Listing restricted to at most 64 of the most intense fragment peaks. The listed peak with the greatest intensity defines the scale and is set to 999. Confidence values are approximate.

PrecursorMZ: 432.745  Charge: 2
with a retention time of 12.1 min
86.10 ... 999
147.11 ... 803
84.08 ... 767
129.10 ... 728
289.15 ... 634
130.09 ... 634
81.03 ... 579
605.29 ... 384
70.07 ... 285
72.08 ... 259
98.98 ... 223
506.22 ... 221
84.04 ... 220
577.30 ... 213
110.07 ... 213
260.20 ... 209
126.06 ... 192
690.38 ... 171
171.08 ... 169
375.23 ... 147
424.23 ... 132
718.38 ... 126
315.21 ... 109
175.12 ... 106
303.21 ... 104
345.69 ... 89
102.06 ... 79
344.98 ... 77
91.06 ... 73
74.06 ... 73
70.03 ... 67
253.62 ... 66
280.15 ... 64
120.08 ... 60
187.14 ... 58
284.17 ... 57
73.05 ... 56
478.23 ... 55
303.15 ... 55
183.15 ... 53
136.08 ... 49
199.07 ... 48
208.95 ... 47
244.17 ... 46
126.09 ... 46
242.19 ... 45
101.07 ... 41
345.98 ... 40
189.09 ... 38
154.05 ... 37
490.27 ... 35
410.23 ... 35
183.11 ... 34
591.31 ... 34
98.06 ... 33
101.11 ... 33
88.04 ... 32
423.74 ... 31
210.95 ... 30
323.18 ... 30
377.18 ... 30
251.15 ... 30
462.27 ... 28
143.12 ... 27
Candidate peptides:
- KLTM(+15.99)DLK - 50%
- LKSEM(+15.99)LK - 30%
- anything else - 20%
The evidence is split between these peptides.
Annotation under the best match:
147.11 → y1
260.20 → y2
375.23 → y3
242.19 → b2
490.27 → b4
605.29 → b5
303.15 → b5(2+)
718.38 → b6
129.10 → y1-H2O
130.09 → y1-NH3
101.11 → a1
462.27 → a4
577.30 → a5
690.38 → a6
423.74 → prec-H2O(2+)
424.23 → prec-NH3(2+)
74.06 → immonium T
84.08 → immonium K-NH3
86.10 → immonium L/I
88.04 → immonium D

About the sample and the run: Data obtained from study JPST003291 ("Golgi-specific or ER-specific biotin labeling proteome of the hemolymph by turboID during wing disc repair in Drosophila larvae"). The specimen is from Drosophila melanogaster. The sample: material: larval hemolymph; genotype: fat body Mgat2-V5-TurboID (Golgi-targeted); treatment: wing disc ablation. Peptides were generated by digestion with trypsin. Instrument = Q Exactive; fragmentation = HCD.